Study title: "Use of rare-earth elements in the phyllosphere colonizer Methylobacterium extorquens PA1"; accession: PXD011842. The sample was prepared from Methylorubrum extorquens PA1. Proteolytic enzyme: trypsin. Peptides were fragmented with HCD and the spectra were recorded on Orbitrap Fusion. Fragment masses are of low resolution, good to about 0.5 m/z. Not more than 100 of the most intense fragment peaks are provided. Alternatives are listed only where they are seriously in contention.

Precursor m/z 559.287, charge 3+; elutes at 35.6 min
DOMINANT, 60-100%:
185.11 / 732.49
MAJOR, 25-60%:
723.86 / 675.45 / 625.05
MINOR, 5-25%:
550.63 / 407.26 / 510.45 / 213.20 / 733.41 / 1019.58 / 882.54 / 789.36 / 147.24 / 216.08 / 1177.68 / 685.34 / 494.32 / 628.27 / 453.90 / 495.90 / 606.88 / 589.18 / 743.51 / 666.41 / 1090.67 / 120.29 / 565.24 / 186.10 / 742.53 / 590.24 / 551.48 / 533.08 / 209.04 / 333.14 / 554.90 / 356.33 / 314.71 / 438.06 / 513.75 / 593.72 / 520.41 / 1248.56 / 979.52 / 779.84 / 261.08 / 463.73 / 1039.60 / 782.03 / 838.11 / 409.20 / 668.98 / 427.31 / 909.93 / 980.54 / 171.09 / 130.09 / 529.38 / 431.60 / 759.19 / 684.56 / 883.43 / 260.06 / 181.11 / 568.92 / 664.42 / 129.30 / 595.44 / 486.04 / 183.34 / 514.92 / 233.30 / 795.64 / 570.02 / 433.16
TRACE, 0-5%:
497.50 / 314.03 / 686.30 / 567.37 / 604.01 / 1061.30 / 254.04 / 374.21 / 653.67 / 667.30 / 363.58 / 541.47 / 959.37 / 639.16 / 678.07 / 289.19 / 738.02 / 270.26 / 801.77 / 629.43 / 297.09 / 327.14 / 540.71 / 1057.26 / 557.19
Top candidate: VINTASAHSMVASPYK (confident)
Modifications: none
Formula: C73H118N20O23S
Monoisotopic mass: 1674.8399 Da
Share of listed intensity explained: 43%
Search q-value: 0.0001
Peak annotations:
* 185.11 = a2
* 732.49 = y14++
* 675.45 = y13++
* 625.05 = y12++
* 407.26 = y3
* 510.45 = y9++
* 213.20 = b2
* 1019.58 = y9
* 882.54 = y8
* 789.36 = y15++
* 147.24 = y1
* 1177.68 = y11
* 494.32 = y4
* 589.18 = y11++
* 666.41 = y13-H2O++
* 1090.67 = y10
* 565.24 = y5
* 883.43 = y8 isotope
* 664.42 = y6